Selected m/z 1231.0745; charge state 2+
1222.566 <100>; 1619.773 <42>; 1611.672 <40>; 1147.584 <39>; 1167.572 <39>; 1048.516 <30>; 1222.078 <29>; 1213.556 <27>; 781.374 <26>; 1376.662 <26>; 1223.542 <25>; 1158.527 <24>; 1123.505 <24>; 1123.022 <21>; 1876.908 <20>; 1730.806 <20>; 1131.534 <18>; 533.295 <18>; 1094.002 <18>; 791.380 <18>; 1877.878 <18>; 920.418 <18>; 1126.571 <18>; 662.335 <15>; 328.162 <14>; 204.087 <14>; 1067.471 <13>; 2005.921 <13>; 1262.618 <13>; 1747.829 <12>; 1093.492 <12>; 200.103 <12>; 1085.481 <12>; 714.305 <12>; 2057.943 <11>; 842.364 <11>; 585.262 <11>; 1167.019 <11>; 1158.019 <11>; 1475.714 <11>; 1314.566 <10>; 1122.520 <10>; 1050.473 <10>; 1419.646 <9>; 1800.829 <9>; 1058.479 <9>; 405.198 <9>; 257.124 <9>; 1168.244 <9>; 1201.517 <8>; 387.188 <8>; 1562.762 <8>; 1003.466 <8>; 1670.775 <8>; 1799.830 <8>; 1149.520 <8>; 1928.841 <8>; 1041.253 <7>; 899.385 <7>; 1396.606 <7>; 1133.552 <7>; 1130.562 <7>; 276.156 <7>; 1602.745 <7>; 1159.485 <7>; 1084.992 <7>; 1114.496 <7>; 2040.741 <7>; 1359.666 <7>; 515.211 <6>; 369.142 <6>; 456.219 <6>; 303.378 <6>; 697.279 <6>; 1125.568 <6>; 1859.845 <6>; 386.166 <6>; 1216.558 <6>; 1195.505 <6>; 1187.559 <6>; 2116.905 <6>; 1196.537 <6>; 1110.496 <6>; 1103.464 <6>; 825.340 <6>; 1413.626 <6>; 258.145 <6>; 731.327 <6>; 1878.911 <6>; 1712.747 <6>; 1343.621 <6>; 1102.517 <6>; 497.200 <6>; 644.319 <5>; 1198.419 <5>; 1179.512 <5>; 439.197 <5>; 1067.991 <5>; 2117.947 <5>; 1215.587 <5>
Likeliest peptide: AQQQEEQGSVNDVKEEEKEEK [0.99]
Calculated mass: 2460.1252 Da; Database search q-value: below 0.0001; Taxon: Homo sapiens; Neutral mass: 2460.134 Da; Residues the ladder does not order: A1-Q2
Fragment matches: 276.156: y2 | 405.198: y3 | 533.295: y4 | 662.335: y5 | 791.380: y6 | 920.418: y7 | 1048.516: y8 | 1147.584: y9 | 1262.618: y10 | 1376.662: y11 | 1475.714: y12 | 1562.762: y13 | 1619.773: y14 | 1747.829: y15 | 2005.921: y17 | 1003.466: y17^2 | 1131.534: y19^2 | 200.103: b2 | 328.162: b3 | 456.219: b4 | 585.262: b5 | 714.305: b6 | 842.364: b7 | 899.385: b8 | 1085.481: b10 | 1314.566: b12 | 1413.626: b13 | 1670.775: b15 | 1799.830: b16 | 1928.841: b17 | 1093.492: b19^2 | 1158.019: b20^2 | 258.145: y2-H2O | 387.188: y3-H2O | 644.319: y5-H2O | 1130.562: y9-NH3 | 1602.745: y14-NH3 | 1730.806: y15-NH3 | 1859.845: y16-NH3 | 1058.479: y18-H2O^2 | 1122.520: y19-H2O^2 | 1123.022: y19-NH3^2 | 439.197: b4-NH3 | 697.279: b6-NH3 | 825.340: b7-NH3 | 1067.471: b10-H2O | 1396.606: b13-NH3 | 1084.992: b19-NH3^2 | 1149.520: b20-NH3^2 | 1222.078: p-H2O^2 | 1222.566: p-NH3^2 | 257.124: internal QQ | 386.166: internal QQE | 515.211: internal QQEE | 1094.002: b19^2 iso1 | 1158.527: b20^2 iso1 | 1800.829: b16 iso1

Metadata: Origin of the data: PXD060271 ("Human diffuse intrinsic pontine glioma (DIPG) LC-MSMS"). The sample was prepared from Homo sapiens. Peptides were generated by digestion with trypsin. Data were collected with HCD fragmentation on Q Exactive HF.